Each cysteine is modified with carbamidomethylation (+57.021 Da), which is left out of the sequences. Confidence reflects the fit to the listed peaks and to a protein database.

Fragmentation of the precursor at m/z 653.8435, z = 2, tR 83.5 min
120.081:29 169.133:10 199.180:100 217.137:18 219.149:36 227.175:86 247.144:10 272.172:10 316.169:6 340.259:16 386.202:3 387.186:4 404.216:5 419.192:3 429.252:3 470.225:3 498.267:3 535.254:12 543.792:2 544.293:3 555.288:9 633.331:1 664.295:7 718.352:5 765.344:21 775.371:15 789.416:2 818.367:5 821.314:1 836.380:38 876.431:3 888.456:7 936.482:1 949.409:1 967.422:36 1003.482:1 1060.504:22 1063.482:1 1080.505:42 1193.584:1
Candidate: IIIMATEMQEK
Probability correct: 99%
Mass error: +4.0 ppm
Explained intensity: 66%
Cleavages seen: 8 of 10
Measured neutral mass: 1305.672 Da
Peaks accounted for: 404.216: y3; 535.254: y4; 664.295: y5; 765.344: y6; 836.380: y7; 967.422: y8; 1080.505: y9; 1193.584: y10; 227.175: b2; 340.259: b3; 386.202: y3-H2O; 387.186: y3-NH3; 818.367: y7-H2O; 949.409: y8-H2O; 1063.482: y9-NH3; 199.180: a2; 316.169: int(IMA); 429.252: int(IIMA)

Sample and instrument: Source species: Caenorhabditis elegans. Conditions of this sample: material: whole worms; extract: tryptic digest of worm lysate. Enzymatic digestion was performed using trypsin. Mass spectrometer: Q Exactive.